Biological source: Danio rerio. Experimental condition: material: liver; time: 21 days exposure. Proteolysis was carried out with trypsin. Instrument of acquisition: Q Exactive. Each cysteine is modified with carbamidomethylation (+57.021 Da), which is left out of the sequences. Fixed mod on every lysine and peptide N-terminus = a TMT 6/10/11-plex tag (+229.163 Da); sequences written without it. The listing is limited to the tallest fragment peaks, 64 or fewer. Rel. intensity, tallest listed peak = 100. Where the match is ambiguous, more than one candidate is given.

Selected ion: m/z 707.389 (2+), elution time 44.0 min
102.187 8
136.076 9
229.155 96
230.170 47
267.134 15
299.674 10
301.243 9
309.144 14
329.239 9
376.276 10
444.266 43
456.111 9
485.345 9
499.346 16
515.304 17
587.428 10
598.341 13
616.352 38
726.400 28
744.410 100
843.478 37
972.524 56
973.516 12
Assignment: VDATQVEVNPL [99%]
Modifications: only the fixed ones
Calculated mass: 1412.7714 Da
Intensity explained: 80%
Bonds covered: 8 of 10
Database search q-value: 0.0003
Protein: Succinate--CoA ligase [GDP-forming] subunit beta, mitochondrial (suclg2, F1R7X5)
Position in protein: 235-245
Peptide ends: one end was not made by the enzyme
Residues whose order the peaks leave open: V8-N9, P10-L11
Peak labels: b5 at 744.410, y2 at 229.155, b7 at 972.524, tag ion at 230.170, b2 at 444.266, b4 at 616.352, b6 at 843.478, b5-H2O at 726.400, b3 at 515.304, b4-H2O at 598.341, a1 at 301.243, b1 at 329.239